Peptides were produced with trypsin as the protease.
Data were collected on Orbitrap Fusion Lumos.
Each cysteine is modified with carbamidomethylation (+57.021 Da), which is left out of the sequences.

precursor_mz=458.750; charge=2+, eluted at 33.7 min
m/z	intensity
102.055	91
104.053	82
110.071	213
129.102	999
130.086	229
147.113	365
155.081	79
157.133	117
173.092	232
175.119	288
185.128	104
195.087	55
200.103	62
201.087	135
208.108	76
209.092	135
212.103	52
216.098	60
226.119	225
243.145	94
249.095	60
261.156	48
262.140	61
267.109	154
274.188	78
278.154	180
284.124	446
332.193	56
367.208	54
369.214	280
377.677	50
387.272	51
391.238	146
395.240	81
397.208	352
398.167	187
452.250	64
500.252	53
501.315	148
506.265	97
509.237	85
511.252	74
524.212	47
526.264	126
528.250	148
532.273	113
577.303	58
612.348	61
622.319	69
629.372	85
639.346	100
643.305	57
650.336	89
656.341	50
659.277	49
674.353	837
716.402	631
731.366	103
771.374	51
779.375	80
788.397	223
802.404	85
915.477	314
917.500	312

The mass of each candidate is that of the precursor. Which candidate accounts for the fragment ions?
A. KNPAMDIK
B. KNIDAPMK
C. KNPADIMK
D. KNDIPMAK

Candidate C, KNPADIMK.

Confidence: high, 99%
Assigned peaks:
y1-H2O: 129.102
y6: 674.353
internal PAD: 284.124
y1: 147.113
internal PADI: 397.208
y1-NH3: 130.086
b2-NH3: 226.119
y7: 788.397
internal NPAD: 398.167
y2: 278.154
internal PADIM: 528.250
y3: 391.238
b5: 526.264
b6: 639.346
y4: 506.265
b2: 243.145
b5-NH3: 509.237
M immonium: 104.053
b6-NH3: 622.319
y5: 577.303
y7-NH3: 771.374
y6-H2O: 656.341